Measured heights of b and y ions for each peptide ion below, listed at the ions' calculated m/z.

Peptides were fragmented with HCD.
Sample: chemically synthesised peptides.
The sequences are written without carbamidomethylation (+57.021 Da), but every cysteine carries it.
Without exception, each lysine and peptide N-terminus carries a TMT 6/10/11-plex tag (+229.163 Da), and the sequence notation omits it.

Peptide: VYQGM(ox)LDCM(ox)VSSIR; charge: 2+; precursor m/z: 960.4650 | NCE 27
175.119   38 <y1>,
288.203   6 <y2>,
329.239   100 <b1>,
375.235   12 <y3>,
462.267   14 <y4>,
492.302   45 <b2>,
561.336   6 <y5>,
620.361   47 <b3>,
677.382   10 <b4>,
796.349   4 <y13++>,
824.417   9 <b5>,
868.402   64 <y7>,
937.501   9 <b6>,
983.428   11 <y8>,
1052.528   48 <b7>,
1096.513   7 <y9>,
1212.559   3 <b8>,
1300.569   9 <y11>,
1591.691   10 <y13>

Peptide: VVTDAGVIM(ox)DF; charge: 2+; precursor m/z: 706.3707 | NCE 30
166.086   6 <y1>,
281.113   8 <y2>,
329.239   5 <b1>,
428.149   30 <y3>,
428.307   6 <b2>,
529.355   2 <b3>,
541.233   9 <y4>,
644.382   15 <b4>,
715.419   12 <b5>,
772.440   51 <b6>,
871.509   100 <b7>,
984.593   35 <b8>,
1131.628   3 <b9>

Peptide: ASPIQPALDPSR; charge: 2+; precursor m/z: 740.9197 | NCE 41
175.119   31 <y1>,
262.151   3 <y2>,
301.207   21 <b1>,
359.204   100 <y3>,
388.239   25 <b2>,
485.292   3 <b3>,
598.376   14 <b4>,
726.435   14 <b5>,
755.405   5 <y7>,
894.525   2 <b7>,
1093.600   4 <y10>,
1122.636   2 <b9>,
1180.632   1 <y11>

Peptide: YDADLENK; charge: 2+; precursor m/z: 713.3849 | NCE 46
376.276   23 <y1>,
393.234   25 <b1>,
490.319   22 <y2>,
508.260   81 <b2>,
579.298   14 <b3>,
619.361   11 <y3>,
694.325   100 <b4>,
732.445   11 <y4>,
807.409   9 <b5>,
847.472   3 <y5>,
918.509   4 <y6>,
936.451   8 <b6>,
1033.536   3 <y7>,
1050.494   3 <b7>

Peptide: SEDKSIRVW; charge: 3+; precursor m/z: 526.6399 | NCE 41
205.097   27 <y1>,
304.166   8 <y2>,
317.202   11 <b1>,
446.245   26 <b2>,
459.768   48 <b4++>,
460.267   28 <y3>,
503.284   100 <b5++>,
509.324   45 <y6++>,
559.827   52 <b6++>,
561.272   87 <b3>,
566.837   13 <y7++>,
573.351   9 <y4>,
631.359   9 <y8++>,
660.383   15 <y5>